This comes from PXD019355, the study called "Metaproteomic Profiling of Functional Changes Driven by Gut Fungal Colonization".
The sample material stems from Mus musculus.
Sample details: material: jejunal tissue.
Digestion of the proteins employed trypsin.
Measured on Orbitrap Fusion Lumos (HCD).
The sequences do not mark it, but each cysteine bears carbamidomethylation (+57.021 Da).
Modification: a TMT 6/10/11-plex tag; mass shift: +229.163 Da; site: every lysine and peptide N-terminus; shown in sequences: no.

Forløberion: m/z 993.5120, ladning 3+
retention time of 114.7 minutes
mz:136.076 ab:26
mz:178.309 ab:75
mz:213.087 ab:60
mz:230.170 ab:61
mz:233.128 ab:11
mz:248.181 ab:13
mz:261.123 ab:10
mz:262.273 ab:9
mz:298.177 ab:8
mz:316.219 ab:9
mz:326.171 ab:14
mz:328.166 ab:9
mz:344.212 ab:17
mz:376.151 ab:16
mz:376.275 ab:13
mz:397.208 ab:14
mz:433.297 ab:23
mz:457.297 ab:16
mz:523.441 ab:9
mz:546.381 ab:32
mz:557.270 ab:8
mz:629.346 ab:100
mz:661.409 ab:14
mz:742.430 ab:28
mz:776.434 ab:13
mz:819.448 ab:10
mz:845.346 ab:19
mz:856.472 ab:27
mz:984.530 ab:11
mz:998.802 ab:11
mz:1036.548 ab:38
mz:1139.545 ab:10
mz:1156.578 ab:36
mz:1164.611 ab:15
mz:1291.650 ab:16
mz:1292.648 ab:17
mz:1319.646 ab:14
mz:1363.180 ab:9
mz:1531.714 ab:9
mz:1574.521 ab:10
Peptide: NIGDINQDGYPDIAVGAPYDDLGK (0.99)
Modifications: only the fixed ones; Monoisotopic mass: 2977.5075 Da; Error: +2.2 ppm; Matched intensity: 78%; Bonds covered: 16 of 23; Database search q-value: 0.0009; Source protein: Integrin alpha-6 (Itga6, Q61739); Position in protein: 383-406; Protein's organism: Mus musculus; Neutral mass: 2977.514 Da
Ions assigned:
- 136.076: imm Y
- 213.087: PD internal
- 230.170: cleaved tag
- 233.128: YP-28 internal
- 261.123: YP internal
- 316.219: a1
- 326.171: PDI internal
- 344.212: b1
- 376.151: YPD internal
- 376.275: y1
- 397.208: PDIA internal
- 433.297: y2
- 457.297: b2
- 546.381: y3
- 629.346: b4
- 661.409: y4
- 742.430: b5
- 776.434: y5
- 856.472: b6
- 984.530: b7
- 1036.548: y7
- 1139.545: b9-17
- 1156.578: b9
- 1164.611: y9
- 1291.650: a10
- 1292.648: a10+i
- 1319.646: b10
- 1531.714: b12